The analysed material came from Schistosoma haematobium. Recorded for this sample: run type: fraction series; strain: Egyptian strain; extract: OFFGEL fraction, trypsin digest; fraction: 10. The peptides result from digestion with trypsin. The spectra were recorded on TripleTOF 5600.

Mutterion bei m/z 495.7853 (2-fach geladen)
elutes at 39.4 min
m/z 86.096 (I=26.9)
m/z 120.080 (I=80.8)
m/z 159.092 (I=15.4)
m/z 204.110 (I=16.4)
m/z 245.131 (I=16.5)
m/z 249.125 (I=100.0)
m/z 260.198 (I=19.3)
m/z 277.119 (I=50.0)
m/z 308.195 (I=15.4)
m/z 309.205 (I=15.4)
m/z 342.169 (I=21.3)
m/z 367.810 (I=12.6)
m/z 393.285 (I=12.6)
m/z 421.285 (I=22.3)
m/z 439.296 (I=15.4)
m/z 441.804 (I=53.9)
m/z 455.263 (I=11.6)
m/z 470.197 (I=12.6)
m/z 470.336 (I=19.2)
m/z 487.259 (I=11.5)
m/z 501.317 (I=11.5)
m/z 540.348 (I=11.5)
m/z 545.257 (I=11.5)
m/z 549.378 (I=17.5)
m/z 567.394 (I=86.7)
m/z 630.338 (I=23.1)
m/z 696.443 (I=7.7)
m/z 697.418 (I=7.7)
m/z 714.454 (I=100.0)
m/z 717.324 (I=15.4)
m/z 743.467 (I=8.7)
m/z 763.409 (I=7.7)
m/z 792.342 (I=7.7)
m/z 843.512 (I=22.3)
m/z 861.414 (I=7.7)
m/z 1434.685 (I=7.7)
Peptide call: FEFPPILK
Certainty: 99%
Elemental formula: C51H75N9O11; Calculated monoisotopic mass: 989.5586 Da; Bond coverage: 5 of 7; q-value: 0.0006; Source protein: Ubiquitin carboxyl-terminal hydrolase 7 (USP7, A0A094ZN65); Protein positions: 459-466; Species: Schistosoma haematobium
Annotation: 260.198: y2, 470.336: y4, 567.394: y5, 714.454: y6, 843.512: y7, 277.119: b2, 697.418: y6-NH3, 249.125: a2, 245.131: internal FP, 421.285: internal PPIL, 86.096: imm. L/I, 120.080: imm. F